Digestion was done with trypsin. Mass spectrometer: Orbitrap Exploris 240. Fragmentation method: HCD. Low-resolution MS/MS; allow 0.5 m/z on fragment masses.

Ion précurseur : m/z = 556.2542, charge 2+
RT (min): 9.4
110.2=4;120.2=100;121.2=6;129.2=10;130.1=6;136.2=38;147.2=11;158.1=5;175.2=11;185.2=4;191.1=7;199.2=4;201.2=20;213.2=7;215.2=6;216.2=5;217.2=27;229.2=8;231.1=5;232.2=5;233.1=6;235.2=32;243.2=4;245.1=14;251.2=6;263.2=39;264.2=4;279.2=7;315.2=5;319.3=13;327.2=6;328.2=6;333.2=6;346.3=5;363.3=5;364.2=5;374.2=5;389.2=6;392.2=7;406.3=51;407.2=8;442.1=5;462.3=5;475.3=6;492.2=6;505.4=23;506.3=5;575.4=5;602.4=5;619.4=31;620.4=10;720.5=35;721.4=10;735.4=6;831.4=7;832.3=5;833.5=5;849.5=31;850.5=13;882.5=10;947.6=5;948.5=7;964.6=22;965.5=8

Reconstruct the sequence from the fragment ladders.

In neutral form, the 2+ precursor at m/z 556.2542 has a mass of 1110.494 Da.

y series (read from the C-terminus; start 19.018, water plus a proton):
y1 175.2: +156.2 = R
y2 232.2: +57.0 = G
y3 319.3: +87.1 = S
y4 406.3: +87.0 = S
y5 505.4: +99.1 = V
y6 619.4: +114.0 = N
y7 720.5: +101.1 = T
y8 849.5: +129.0 = E
y9 964.6: +115.1 = D
Last y ion to MH+: 146.9 = F

The b series goes from the N-terminus, and its starting value is a proton (1.007):
b2 263.2: +262.2 = a gap, perhaps D + F, or D + M(+15.99), or M + M, or V + Y
b3 392.2: +129.0 = E

The match is the peptide FDETNVSSGR. Its calculated mass is 1110.494 Da.

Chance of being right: 0.99
Fragment matches: y1 at 175.2 | y2 at 232.2 | y3 at 319.3 | y4 at 406.3 | y5 at 505.4 | y6 at 619.4 | y7 at 720.5 | y8 at 849.5 | y9 at 964.6 | b2 at 263.2 | b3 at 392.2 | y1-NH3 at 158.1 | y2-NH3 at 215.2 | y4-NH3 at 389.2 | y6-NH3 at 602.4 | y8-H2O at 831.4 | y9-NH3 at 947.6 | b2-H2O at 245.1 | b3-H2O at 374.2 | b4-H2O at 475.3 | a2 at 235.2 | a3 at 364.2 | y4 M+1 at 407.2 | y5 M+1 at 506.3 | y6 M+1 at 620.4 | y7 M+1 at 721.4 | y8 M+1 at 850.5 | y9 M+1 at 965.5